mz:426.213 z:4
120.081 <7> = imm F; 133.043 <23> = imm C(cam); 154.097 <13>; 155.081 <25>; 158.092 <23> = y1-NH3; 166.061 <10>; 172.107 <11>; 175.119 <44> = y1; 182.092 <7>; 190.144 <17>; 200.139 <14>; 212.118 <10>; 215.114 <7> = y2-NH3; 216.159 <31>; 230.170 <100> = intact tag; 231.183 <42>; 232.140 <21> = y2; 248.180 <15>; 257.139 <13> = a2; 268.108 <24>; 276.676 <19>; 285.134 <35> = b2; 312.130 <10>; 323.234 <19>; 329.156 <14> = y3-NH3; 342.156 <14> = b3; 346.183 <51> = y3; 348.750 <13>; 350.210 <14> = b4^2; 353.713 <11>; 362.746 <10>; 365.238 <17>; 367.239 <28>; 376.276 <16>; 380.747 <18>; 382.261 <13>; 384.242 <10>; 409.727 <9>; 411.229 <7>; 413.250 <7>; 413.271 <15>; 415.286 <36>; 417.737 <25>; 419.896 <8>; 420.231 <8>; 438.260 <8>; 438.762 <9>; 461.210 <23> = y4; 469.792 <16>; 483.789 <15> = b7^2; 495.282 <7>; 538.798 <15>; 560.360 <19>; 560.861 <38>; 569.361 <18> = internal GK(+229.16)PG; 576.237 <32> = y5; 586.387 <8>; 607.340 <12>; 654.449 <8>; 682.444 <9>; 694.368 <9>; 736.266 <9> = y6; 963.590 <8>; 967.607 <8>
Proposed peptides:
  FHGK(+229.16)PGLC(+57.02)DDNGR (prob. 99%)
PTMs: a TMT 6/10/11-plex tag on K4 and carbamidomethylation on C8
Monoisotopic mass: 1700.8256 Da
Explained intensity: 40%
Bond coverage: 9 of 12
Precursor neutral mass: 1700.823 Da

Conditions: Sample organism: Haliotis discus hannai. The sample: run type: fraction series; material: cerebral ganglion; time of day: 00:00 (group D) and 12:00 (group L) mixed in TMT set. Digestion of the proteins employed trypsin. Fragmentation was carried out by HCD, with LTQ FT as the instrument.